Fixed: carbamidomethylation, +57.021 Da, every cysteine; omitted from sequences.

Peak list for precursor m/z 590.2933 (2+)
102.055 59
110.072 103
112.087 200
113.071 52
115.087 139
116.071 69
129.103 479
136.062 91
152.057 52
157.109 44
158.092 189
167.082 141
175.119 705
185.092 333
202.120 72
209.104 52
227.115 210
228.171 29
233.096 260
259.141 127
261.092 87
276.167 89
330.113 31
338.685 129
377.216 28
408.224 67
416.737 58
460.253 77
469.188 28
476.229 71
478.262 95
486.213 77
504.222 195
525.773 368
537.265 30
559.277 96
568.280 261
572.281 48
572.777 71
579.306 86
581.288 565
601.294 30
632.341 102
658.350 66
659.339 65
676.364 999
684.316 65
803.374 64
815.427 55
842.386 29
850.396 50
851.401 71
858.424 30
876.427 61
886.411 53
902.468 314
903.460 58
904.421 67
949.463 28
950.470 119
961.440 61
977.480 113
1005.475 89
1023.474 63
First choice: EMSRPTTTTR - almost certain, 99%
PTMs: none | Formula: C46H82N16O18S | Calculated monoisotopic mass: 1178.5714 Da | Mass error: +0.6 ppm | Cleavages seen: 9 of 9 | Protein: Fatty acid synthase subunit alpha (cel-1, V5IMT9)
Annotated peaks: 175.119 = y1, 276.167 = y2, 377.216 = y3, 478.262 = y4, 579.306 = y5, 676.364 = y6, 338.685 = y6 2+, 416.737 = y7 2+, 460.253 = y8 2+, 525.773 = y9 2+, 261.092 = b2, 504.222 = b4, 803.374 = b7, 904.421 = b8, 1005.475 = b9, 157.109 = y1-H2O, 158.092 = y1-NH3, 259.141 = y2-NH3, 658.350 = y6-H2O, 659.339 = y6-NH3, 408.224 = y7-NH3 2+, 902.468 = y8-NH3, 330.113 = b3-H2O, 486.213 = b4-H2O, 684.316 = b6-H2O, 886.411 = b8-H2O, 102.055 = a1, 233.096 = a2, 476.229 = a4, 876.427 = a8, 977.480 = a9, 581.288 = precursor-H2O 2+, 112.087 = Imm-R-NH3

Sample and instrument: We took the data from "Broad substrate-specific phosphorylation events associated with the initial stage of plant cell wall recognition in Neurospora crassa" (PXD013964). The sample originates from Neurospora crassa. Sample conditions: strain: FGSC 2489; genotype: wild type; medium: Vogel's salts, pre-grown on 2% sucrose; treatment: D-galacturonic acid + L-rhamnose; dose: 1 mM each; time: 2 minute. enzyme=trypsin. Instrument used: Q Exactive.